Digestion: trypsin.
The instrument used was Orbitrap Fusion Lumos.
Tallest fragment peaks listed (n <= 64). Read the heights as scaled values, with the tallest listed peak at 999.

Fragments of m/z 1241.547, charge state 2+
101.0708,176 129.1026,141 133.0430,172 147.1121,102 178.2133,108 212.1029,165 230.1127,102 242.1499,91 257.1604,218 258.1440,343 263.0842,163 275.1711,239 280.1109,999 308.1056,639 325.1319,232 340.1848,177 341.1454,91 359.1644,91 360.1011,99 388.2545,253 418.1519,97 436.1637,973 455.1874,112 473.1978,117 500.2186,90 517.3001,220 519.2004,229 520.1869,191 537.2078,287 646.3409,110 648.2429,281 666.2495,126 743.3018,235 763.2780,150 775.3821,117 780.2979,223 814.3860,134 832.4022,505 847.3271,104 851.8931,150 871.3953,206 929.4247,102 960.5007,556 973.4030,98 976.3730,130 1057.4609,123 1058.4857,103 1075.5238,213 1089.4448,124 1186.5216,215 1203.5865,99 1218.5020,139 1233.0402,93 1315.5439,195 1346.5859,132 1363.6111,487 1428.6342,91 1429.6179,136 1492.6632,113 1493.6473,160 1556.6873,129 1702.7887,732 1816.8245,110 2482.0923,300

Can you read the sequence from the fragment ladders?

For precursor m/z 1241.547 and charge 2+: neutral mass 2481.079 Da.

Start at 19.018 (water plus a proton) and follow the y series from the C-terminus:
y1 147.1121: +128.0943 = K
y2 275.1711: +128.0590 = Q
y3 388.2545: +113.0834 = L/I
y4 517.3001: +129.0456 = E
y5 646.3409: +129.0408 = E
y6 775.3821: +129.0412 = E
y7 832.4022: +57.0201 = G
y8 960.5007: +128.0985 = K
y9 1075.5238: +115.0231 = D
y10 1203.5865: +128.0627 = Q
y11 1363.6111: +160.0246 = C(+57.02)
y12 1492.6632: +129.0521 = E
y14 1702.7887: +210.1255 = possibly L/I + P (order not shown)
y15 1816.8245: +114.0358 = N
Interval from the last y ion to the full peptide (MH+): 665.26 = a stretch that the mass alone does not identify

The b series is read from the N-terminus and starts from a proton (1.007):
b2 308.1056: +307.0983 = possibly C(+57.02) + F (order not shown)
b3 436.1637: +128.0581 = Q
b4 537.2078: +101.0441 = T
b5 666.2495: +129.0417 = E
b6 780.2979: +114.0484 = N

Sequence with mass gaps: (307.0983 Da)QTEN(210.1255 Da)EC(+57.02)QDKGEEELQK. Any L could be I.

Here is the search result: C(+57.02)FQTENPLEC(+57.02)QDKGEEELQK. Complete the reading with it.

Gap 307.0983 -> C(+57.02)F (307.099)
Gap 210.1255 -> PL (210.137)
Total: 2481.079 Da calculated, 2481.079 Da from the precursor.

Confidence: secure, 99%
Identified fragments:
  147.1121 y1
  275.1711 y2
  388.2545 y3
  517.3001 y4
  646.3409 y5
  775.3821 y6
  832.4022 y7
  960.5007 y8
  1075.5238 y9
  1203.5865 y10
  1363.6111 y11
  1492.6632 y12
  1702.7887 y14
  851.8931 y14++
  1816.8245 y15
  308.1056 b2
  436.1637 b3
  537.2078 b4
  666.2495 b5
  780.2979 b6
  129.1026 y1-H2O
  257.1604 y2-H2O
  258.1440 y2-NH3
  814.3860 y7-H2O
  1058.4857 y9-NH3
  1346.5859 y11-NH3
  418.1519 b3-H2O
  519.2004 b4-H2O
  520.1869 b4-NH3
  648.2429 b5-H2O
  763.2780 b6-NH3
  973.4030 b8-NH3
  133.0430 a1
  280.1109 a2
  1233.0402 precursor-NH3++
  2482.0923 precursor
  212.1029 internal-NP
  230.1127 internal-QT
  242.1499 internal-LQ
  340.1848 internal-PLE
  341.1454 internal-ENP
  473.1978 internal-QTEN
  500.2186 internal-PLEC(+57.02)
  743.3018 internal-PLEC(+57.02)QD
  101.0708 Q immonium